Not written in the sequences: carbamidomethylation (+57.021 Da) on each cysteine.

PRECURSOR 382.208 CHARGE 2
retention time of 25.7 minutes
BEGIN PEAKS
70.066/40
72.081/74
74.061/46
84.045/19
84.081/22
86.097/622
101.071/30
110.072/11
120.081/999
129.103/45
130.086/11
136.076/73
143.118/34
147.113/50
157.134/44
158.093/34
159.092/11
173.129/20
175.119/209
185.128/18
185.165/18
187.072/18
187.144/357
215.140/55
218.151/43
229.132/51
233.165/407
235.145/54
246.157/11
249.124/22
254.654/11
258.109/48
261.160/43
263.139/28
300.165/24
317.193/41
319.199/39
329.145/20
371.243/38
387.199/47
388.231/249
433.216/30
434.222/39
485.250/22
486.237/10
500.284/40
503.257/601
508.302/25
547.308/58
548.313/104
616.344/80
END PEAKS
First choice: FLDAAAR
Posterior probability: 99%
Mods: none | Monoisotopic mass: 762.4024 Da | Cleavages seen: 6 of 6 | Species: Frankia alni
What each peak is: 86.097: L/I immonium; 120.081: F immonium; 158.093: y1-NH3+; 175.119: y1+; 187.072: int. DA; 229.132: y2-NH3+; 233.165: a2+; 246.157: y2+; 258.109: int. DAA; 261.160: b2+; 300.165: y3-NH3+; 317.193: y3+; 329.145: int. DAAA; 388.231: y4+; 485.250: y5-H2O+; 503.257: y5+; 616.344: y6+

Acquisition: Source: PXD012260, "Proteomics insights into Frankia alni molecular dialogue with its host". The origin of the sample is Frankia alni ACN14a. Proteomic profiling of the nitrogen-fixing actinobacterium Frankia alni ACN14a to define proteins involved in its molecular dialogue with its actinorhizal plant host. Sample conditions: strain: ACN14a. Digestion of the proteins employed trypsin. The instrument in this experiment was Q Exactive.